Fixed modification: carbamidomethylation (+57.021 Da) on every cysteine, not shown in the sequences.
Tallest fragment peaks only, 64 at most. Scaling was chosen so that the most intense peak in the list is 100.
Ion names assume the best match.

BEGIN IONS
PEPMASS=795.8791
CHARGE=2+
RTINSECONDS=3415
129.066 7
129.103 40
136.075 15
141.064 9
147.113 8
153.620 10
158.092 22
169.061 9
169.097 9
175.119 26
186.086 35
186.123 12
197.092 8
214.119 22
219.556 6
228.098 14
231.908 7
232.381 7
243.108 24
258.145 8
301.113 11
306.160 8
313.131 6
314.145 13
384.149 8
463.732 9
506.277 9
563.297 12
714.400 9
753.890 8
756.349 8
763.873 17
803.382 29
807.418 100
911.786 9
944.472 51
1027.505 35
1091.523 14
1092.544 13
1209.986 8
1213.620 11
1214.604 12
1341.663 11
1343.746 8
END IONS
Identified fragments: {"129.066": "internal AG", "158.092": "a(2)", "169.061": "b(2)-NH3", "175.119": "y(1)", "186.086": "b(2)", "243.108": "b(3)", "258.145": "internal ASV", "306.160": "y(2)", "314.145": "b(4)", "384.149": "b(5)-NH3", "463.732": "y(8)-H2O^2+", "506.277": "y(4)", "563.297": "y(5)", "807.418": "y(7)", "944.472": "y(8)", "1091.523": "y(9)", "1213.620": "y(11)-CH4SO"}
Interpretation: NAGASVM[Oxidation]HPFGSIMR
Conf.: 99%
Mods: oxidation on M7; Elemental formula: C67H107N21O20S2; Calculated monoisotopic mass: 1589.7443 Da; Precursor mass error: -0.4 ppm; Share of listed intensity explained: 51%; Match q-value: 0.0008

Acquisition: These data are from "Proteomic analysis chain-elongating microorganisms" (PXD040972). Sample conditions: organism: Clostridium kluyveri-dominated enrichment culture; material: cell pellet; medium: mineral medium. Digestion enzyme: trypsin. Note that the data were acquired on Q Exactive with HCD fragmentation.